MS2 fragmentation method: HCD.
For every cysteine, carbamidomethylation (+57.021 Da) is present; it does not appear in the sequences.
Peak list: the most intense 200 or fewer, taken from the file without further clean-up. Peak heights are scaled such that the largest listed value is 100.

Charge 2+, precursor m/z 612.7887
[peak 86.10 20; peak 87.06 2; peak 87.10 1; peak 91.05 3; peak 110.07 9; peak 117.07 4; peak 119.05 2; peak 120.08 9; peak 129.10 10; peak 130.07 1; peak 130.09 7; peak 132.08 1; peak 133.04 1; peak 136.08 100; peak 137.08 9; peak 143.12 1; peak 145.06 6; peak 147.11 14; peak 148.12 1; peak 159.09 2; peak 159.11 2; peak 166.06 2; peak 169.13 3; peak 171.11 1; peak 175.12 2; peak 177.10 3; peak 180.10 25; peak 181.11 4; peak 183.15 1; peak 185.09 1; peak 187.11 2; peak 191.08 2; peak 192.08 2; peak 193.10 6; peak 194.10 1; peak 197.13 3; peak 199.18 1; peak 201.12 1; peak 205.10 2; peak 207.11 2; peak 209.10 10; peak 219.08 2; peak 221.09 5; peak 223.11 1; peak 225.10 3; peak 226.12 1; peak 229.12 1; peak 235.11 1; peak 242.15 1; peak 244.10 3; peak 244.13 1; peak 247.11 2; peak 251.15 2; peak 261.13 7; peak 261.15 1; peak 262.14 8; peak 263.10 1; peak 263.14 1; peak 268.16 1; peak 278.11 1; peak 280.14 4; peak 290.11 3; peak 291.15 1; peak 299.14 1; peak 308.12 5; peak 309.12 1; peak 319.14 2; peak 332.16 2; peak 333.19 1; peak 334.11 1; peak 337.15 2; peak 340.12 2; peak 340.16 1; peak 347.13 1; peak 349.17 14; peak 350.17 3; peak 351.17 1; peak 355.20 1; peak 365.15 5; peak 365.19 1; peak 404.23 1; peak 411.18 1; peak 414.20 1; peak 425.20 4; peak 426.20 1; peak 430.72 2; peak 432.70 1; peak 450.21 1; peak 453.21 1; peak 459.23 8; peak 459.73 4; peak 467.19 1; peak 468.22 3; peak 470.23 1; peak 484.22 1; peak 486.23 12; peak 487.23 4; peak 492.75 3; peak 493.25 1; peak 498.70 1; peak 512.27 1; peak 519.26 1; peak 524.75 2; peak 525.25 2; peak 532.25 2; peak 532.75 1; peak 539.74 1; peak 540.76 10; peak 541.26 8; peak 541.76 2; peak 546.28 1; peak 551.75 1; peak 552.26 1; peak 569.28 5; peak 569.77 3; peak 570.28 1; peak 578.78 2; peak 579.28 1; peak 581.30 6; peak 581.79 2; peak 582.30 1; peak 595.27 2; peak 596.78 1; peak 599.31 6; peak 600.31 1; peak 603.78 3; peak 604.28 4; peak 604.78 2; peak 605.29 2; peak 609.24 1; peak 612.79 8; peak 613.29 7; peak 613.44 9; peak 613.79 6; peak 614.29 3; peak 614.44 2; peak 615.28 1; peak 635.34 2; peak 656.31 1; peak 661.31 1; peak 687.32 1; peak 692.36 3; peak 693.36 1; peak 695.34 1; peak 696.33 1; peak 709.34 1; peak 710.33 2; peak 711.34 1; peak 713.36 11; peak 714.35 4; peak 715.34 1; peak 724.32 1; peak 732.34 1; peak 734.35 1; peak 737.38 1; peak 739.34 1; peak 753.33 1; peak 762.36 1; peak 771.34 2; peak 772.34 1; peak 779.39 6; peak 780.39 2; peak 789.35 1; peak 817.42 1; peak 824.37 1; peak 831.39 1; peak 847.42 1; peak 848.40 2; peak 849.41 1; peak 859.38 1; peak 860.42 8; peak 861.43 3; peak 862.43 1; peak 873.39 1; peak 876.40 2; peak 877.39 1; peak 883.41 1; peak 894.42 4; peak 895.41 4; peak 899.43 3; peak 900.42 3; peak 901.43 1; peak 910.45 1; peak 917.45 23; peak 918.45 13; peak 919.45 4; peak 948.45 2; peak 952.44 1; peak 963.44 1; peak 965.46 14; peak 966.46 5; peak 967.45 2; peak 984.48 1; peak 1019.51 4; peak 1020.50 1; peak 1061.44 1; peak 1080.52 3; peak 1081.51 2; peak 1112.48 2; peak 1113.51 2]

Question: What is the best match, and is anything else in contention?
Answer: SGYGFNLHSDK - 0.99

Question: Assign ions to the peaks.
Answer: L/I immonium (86.10) | N immonium (87.06) | L/I immonium isotope (87.10) | H immonium (110.07) | a2 (117.07) | F immonium (120.08) | y1-18 (129.10) | y1-17 (130.09) | Y immonium (136.08) | Y immonium isotope (137.08) | b2 (145.06) | y1 (147.11) | y1 isotope (148.12) | GF-28 internal (177.10) | GY-28 internal (193.10) | GY-28 internal isotope (194.10) | GF internal (205.10) | GY internal (221.09) | HS internal (225.10) | y2-18 (244.13) | LH internal (251.15) | y2 (262.14) | y2 isotope (263.14) | GYG internal (278.11) | b3-18 (290.11) | b3 (308.12) | b3 isotope (309.12) | GFN internal (319.14) | a4 (337.15) | HSD internal (340.12) | b4-18 (347.13) | y3 (349.17) | y3 isotope (350.17) | y3 2nd isotope (351.17) | b4 (365.15) | NLH internal (365.19) | y7^2+ (430.72) | LHSD internal (453.21) | y8^2+ (459.23) | y8^2+ isotope (459.73) | y4-18 (468.22) | y4 (486.23) | y4 isotope (487.23) | y9-17^2+ (532.25) | y9-17^2+ isotope (532.75) | b10^2+ (539.74) | y9^2+ (540.76) | y9^2+ isotope (541.26) | y9^2+ 2nd isotope (541.76) | y5 (599.31) | y5 isotope (600.31) | precursor-18^2+ (603.78) | precursor-17^2+ (604.28) | precursor-17^2+ isotope (604.78) | precursor-17^2+ 2nd isotope (605.29) | b6-17 (609.24) | precursor^2+ (612.79) | precursor^2+ isotope (613.29) | precursor^2+ 2nd isotope (613.79) | precursor^2+ 3rd isotope (614.29) | y6-18 (695.34) | y6-17 (696.33) | a7 (711.34) | y6 (713.36) | y6 isotope (714.35) | b7 (739.34) | a8 (848.40) | a8 isotope (849.41) | b8-17 (859.38) | y7 (860.42) | y7 isotope (861.43) | b8 (876.40) | b8 isotope (877.39) | y8-18 (899.43) | y8-17 (900.42) | y8-17 isotope (901.43) | y8 (917.45) | y8 isotope (918.45) | y8 2nd isotope (919.45) | b10-17 (1061.44) | y9 (1080.52)
Likely also present: IM[Oxidation]ADSGPIYDK (2+, m/z 613.29): b2 (261.13) | b3 (332.16) | y3 (425.20) | y5 (635.34) | y6 (692.36) | y7 (779.39) | y8 (894.42) | y9 (965.46)